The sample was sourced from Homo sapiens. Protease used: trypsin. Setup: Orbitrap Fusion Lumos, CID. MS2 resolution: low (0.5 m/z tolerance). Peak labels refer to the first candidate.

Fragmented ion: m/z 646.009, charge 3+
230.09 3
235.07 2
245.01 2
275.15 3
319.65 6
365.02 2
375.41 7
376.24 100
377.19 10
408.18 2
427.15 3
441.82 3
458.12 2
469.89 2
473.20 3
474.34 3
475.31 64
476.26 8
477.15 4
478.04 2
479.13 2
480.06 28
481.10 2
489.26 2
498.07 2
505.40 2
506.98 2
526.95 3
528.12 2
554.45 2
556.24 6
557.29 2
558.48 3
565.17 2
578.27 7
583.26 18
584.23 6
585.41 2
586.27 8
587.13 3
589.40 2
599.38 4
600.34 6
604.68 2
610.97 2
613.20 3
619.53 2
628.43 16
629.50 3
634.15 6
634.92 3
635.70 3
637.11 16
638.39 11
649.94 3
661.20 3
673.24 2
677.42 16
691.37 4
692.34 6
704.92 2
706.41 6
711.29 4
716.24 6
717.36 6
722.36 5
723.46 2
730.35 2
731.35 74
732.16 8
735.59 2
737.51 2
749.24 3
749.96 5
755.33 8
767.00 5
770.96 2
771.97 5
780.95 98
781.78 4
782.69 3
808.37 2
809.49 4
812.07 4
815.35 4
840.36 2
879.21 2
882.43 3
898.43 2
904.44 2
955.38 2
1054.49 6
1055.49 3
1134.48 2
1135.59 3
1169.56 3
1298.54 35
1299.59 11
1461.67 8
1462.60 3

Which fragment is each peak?
376.24 y1+, 377.19 y1+ isotope, 427.15 b4+, 475.31 y2+, 476.26 y2+ isotope, 583.26 b6+, 584.23 b6+ isotope, 638.39 y3+, 677.42 y9++, 711.29 b7+, 731.35 b13++, 755.33 y11++, 780.95 b14++, 812.07 y12++, 882.43 y5+, 1054.49 b10+, 1055.49 b10+ isotope, 1169.56 b11+, 1298.54 b12+, 1299.59 b12+ isotope, 1461.67 b13+, 1462.60 b13+ isotope

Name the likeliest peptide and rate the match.
EALLGVQEDVDEYVK[+229.1629] (99%)

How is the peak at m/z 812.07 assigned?
mz=812.07; ion=y12++; description=the last 12 residues (LGVQEDVDEYVK), charge 2+

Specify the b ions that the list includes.
b4, b6, b7, b10, b11, b12, b13 and b14.

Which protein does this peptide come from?
Reticulocalbin-2 (RCN2, Q14257), residues 42 to 56.

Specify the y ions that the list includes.
y1, y2, y3, y5, y9, y11 and y12.